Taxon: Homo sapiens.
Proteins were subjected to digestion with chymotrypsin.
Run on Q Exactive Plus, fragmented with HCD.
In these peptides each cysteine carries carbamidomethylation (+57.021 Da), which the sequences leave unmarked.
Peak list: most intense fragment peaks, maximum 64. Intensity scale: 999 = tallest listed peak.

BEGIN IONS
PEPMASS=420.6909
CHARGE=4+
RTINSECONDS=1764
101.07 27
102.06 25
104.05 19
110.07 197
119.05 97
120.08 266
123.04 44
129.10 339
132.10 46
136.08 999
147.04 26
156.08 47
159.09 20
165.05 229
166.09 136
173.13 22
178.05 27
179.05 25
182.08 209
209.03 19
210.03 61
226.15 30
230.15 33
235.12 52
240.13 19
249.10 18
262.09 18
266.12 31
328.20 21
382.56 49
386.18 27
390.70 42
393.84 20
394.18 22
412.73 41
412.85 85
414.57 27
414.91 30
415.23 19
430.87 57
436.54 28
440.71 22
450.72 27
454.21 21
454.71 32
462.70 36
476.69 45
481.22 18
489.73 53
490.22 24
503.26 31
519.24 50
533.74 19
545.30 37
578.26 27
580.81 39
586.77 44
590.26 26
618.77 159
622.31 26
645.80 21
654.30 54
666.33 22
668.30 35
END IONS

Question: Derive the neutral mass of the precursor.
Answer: The value is 1678.734 Da, the product of (m/z − 1.00728) and 4.

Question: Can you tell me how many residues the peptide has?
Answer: Its length is 14 residues.

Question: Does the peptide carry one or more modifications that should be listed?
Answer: Yes, list oxidation on M1.

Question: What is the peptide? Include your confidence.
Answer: M(+15.99)NKCHAGHLNGVYY [very strong]

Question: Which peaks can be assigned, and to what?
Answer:
ion	m/z
immonium Y	136.08
y(1)	182.08
immonium H	110.07
b(11)++	618.77
b(11)+++	412.85
y(11)+++	430.87
b(8)++	476.69
b(12)++	668.30
internal-HAG	266.12
b(10)++	590.26
b(10)+++ iso1	394.18
b(10)+++	393.84
immonium M	104.05
b(2)	262.09

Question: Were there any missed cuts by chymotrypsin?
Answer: 2, C-terminal to L9 and Y13.

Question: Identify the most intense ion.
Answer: The ion at m/z 136.08 is immonium Y, corresponding to the immonium ion of tyrosine.

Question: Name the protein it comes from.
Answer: Fibrinogen gamma chain (FGG, P02679), residues 362 to 375.

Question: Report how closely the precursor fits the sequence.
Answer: Theoretical m/z = 420.6909, thus error = 0.0 ppm.